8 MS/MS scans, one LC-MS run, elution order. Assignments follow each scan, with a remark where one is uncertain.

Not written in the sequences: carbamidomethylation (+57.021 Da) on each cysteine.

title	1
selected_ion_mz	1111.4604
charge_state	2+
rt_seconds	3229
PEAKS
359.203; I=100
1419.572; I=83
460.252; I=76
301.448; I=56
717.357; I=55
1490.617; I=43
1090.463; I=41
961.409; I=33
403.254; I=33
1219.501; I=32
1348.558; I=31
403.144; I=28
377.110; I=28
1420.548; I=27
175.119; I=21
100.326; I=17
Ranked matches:
1. LSECNQAAEEEEDQETPSR [near certain]
Calculated monoisotopic mass: 2220.9077 Da | Mass error: -0.7 ppm
Peak annotations: y1 = 175.119, y3 = 359.203, internal SEC = 377.110, y4 = 460.252, y6 = 717.357, y8 = 961.409, y9 = 1090.463, y10 = 1219.501, y11 = 1348.558, y12 = 1419.572, y13 = 1490.617

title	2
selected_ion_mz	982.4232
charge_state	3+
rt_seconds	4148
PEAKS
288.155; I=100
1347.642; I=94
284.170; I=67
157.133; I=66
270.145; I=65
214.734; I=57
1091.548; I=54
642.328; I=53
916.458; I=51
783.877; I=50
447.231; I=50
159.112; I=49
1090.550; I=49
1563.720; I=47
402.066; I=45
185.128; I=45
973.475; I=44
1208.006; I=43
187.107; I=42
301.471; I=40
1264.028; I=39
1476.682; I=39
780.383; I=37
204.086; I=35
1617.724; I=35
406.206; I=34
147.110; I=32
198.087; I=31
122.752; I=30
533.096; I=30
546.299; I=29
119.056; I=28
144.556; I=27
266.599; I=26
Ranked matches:
1. SVTMIEDDEDEDGDDLLHHHHVSGSR [very likely]
Calculated monoisotopic mass: 2944.2530 Da | Mass error: -1.8 ppm
Peak annotations: a2 = 159.112, b2 = 187.107, b3-H2O = 270.145, b3 = 288.155, y4 = 406.206, y6 = 642.328, y14^2 = 783.877, y8 = 916.458, y22^2 = 1264.028

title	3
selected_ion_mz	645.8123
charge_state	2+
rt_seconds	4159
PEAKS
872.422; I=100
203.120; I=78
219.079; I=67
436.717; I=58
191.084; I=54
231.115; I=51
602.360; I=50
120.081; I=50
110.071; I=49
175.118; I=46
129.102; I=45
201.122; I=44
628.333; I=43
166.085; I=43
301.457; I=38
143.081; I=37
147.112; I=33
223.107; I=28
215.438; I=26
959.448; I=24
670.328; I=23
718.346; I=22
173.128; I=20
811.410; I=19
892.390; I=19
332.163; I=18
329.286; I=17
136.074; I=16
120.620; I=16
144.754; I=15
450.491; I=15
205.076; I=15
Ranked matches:
1. SMLSPGGSCGPIK [very likely]
Calculated monoisotopic mass: 1289.6108 Da | Mass error: -0.6 ppm
Peak annotations: y1-H2O = 129.102, y1 = 147.112, a2 = 191.084, b2 = 219.079, b3 = 332.163, y9^2 = 436.717, y7 = 718.346, y9 = 872.422, y10 = 959.448

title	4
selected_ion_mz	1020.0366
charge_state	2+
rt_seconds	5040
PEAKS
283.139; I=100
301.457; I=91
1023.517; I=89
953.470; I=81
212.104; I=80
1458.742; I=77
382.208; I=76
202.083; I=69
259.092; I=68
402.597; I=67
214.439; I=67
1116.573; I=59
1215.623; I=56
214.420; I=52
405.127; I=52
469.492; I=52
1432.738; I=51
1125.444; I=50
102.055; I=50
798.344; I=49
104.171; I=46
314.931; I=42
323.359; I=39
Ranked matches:
1. NPAVQAGSVVVLQGGEETQR [very likely]
Calculated monoisotopic mass: 2038.0443 Da | Mass error: +7.0 ppm
Peak annotations: Imm-E = 102.055, b2 = 212.104, b3 = 283.139, b4 = 382.208, y10 = 1116.573, y11 = 1215.623, y14 = 1458.742

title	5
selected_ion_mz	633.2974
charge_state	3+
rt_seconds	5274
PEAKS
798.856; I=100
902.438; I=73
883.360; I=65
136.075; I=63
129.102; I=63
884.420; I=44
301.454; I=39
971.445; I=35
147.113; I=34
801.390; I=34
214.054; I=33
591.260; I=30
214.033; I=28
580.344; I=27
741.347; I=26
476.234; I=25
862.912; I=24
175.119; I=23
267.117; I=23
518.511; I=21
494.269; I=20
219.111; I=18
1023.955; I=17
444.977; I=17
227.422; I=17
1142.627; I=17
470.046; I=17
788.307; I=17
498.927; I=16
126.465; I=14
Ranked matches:
1. LGLMRDDTIYEDDDVK [very likely]
Calculated monoisotopic mass: 1896.8775 Da | Mass error: -3.8 ppm
Peak annotations: y1-H2O = 129.102, Imm-Y = 136.075, y1 = 147.113, y4 = 476.234, y5 = 591.260, b7 = 801.390, y7 = 883.360, b8-H2O = 884.420, b8 = 902.438

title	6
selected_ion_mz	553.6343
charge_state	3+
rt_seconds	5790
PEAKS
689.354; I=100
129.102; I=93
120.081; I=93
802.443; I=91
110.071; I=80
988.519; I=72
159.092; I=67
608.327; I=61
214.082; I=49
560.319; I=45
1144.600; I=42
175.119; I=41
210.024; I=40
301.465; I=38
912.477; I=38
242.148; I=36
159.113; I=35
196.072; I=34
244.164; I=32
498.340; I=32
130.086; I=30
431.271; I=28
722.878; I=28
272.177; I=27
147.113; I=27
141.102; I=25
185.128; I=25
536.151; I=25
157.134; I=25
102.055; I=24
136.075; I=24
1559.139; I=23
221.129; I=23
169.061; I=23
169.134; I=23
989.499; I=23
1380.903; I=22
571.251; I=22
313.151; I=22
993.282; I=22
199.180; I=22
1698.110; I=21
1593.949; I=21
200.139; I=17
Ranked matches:
1. GSSVIAGVWLEEAGRK [near certain]
Calculated monoisotopic mass: 1657.8788 Da | Mass error: +1.4 ppm
Peak annotations: Imm-E = 102.055, y1-H2O = 129.102, y1-NH3 = 130.086, y1 = 147.113, Imm-W = 159.092, b3-H2O = 214.082, internal IAG = 242.148, b4-H2O = 313.151, y4 = 431.271, y5 = 560.319, y11^2 = 608.327, y6 = 689.354, y7 = 802.443, y8 = 988.519, y10 = 1144.600

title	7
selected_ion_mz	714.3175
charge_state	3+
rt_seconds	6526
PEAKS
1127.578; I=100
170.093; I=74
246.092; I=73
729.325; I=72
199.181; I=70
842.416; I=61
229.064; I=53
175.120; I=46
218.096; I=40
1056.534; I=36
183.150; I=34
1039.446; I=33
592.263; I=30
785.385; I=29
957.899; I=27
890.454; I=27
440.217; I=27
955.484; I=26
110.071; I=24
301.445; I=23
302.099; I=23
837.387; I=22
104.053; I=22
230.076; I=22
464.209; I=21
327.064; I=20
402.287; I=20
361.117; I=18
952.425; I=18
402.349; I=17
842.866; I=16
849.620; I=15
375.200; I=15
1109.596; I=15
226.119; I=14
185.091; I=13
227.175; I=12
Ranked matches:
1. LLDDAMAEDKSDEWFAER [very likely]
Calculated monoisotopic mass: 2139.9419 Da | Mass error: -5.2 ppm
Peak annotations: Imm-M = 104.053, y1 = 175.120, a2 = 199.181, b2 = 227.175, internal DDA = 302.099, y3 = 375.200, y6 = 837.387, y14^2 = 842.866, y7 = 952.425, y16^2 = 957.899, y8 = 1039.446
Looks chimeric with: NMDPLNDNVATLLHQSSDR, charge 3, m/z 714.01; its peaks: b2 = 246.092, b3 = 361.117, y4 = 464.209, y6 = 729.325, y7 = 842.416, y10 = 1127.578

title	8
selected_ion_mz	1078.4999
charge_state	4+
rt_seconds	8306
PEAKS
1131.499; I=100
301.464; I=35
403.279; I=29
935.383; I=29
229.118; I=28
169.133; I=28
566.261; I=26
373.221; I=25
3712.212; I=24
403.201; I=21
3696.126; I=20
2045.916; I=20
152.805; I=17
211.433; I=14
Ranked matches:
1. VEYTPYEEGLHSVDVTYDGSPVPSSPFQVPVTEGCDPTR [toss-up]
Peak annotations: b2 = 229.118, y3 = 373.221, y10^2 = 566.261, y8 = 935.383, y10 = 1131.499

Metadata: Derived from Sus scrofa domesticus. The proteins had been digested by trypsin. Acquisition: HCD on Q Exactive HF.